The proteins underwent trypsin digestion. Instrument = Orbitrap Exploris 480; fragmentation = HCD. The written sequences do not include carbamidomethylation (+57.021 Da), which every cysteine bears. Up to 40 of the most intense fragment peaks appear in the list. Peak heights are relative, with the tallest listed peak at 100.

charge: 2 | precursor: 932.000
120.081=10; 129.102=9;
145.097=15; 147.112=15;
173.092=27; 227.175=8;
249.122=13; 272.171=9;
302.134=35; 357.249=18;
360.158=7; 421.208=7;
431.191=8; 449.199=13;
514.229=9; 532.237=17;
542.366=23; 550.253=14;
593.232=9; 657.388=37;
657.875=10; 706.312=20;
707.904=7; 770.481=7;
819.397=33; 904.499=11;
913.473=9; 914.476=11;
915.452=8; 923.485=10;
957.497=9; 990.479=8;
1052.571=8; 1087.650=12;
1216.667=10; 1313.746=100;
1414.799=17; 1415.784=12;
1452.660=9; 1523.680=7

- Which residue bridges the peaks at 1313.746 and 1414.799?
  Taking the difference yields 101.053, in agreement with threonine (T), residue mass 101.048.

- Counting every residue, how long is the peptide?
  17 residues in total.

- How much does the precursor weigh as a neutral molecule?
  1861.985 Da, obtained as 2 × (m/z − 1.00728).

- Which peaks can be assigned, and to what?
  147.112: y1; 357.249: y3; 542.366: y5; 657.388: y6; 770.481: y7; 1087.650: y10; 1313.746: y12; 1414.799: y13; 707.904: y13++; 173.092: b2; 302.134: b3; 449.199: b4; 550.253: b5; 129.102: y1-H2O; 431.191: b4-H2O; 532.237: b5-H2O; 145.097: a2; 421.208: a4; 923.485: precursor-NH3++; 227.175: int LL; 249.122: int FT; 120.081: imm F

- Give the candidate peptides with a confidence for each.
  TAEFTPEGFLLN(deam)GKPLK - confident, 99%

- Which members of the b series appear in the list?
  b2, b3, b4 and b5.